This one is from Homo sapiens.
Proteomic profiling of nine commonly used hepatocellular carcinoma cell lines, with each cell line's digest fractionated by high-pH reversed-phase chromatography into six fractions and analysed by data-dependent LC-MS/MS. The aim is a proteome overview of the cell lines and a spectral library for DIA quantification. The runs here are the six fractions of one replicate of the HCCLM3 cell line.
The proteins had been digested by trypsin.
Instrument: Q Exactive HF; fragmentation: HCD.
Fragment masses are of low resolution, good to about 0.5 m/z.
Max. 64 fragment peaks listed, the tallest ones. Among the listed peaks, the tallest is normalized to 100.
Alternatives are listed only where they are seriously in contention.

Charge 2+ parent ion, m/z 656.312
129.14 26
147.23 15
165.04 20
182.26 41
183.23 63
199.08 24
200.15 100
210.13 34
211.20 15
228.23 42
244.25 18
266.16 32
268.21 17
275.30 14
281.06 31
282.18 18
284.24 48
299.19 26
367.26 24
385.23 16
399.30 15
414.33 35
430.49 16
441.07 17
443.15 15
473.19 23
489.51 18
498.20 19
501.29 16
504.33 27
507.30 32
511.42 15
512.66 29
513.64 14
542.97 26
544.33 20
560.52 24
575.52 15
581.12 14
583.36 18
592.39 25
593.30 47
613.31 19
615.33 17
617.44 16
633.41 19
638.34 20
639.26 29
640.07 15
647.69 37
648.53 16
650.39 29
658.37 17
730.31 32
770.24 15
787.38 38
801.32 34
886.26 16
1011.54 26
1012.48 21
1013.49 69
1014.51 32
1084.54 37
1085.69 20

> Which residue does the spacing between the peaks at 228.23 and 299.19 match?
The spacing of 70.96 matches alanine (A), whose residue mass is 71.04.

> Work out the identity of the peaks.
y1 +K 147.23
y2 +H 284.24
y3 +D 399.30
y5 +HN 650.39
y6 +H 787.38
y8 +PE 1013.49
y9 +A 1084.54
y9(2+) 542.97
y10(2+) +V 592.39
b2 +QV 228.23
b3 +A 299.19
y1-18 129.14
y2-18 266.16
b2-18 210.13
b9-17 1011.54
a2 200.15
y8(2+) or b5-18 507.30
b10(2+) or y10-18(2+) 583.36
p-18(2+) 647.69
y8 isotope 1014.51
y9 isotope 1085.69

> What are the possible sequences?
QVAPEHHNDHK
How sure: 99%

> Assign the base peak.
m/z 200.15 is assigned as a2, that is, the first 2 residues (QV), charge 1+, minus CO.

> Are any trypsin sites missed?
None were missed.

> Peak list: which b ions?
b2 and b3.

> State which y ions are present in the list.
y1, y2, y3, y5, y6, y8, y9 and y10.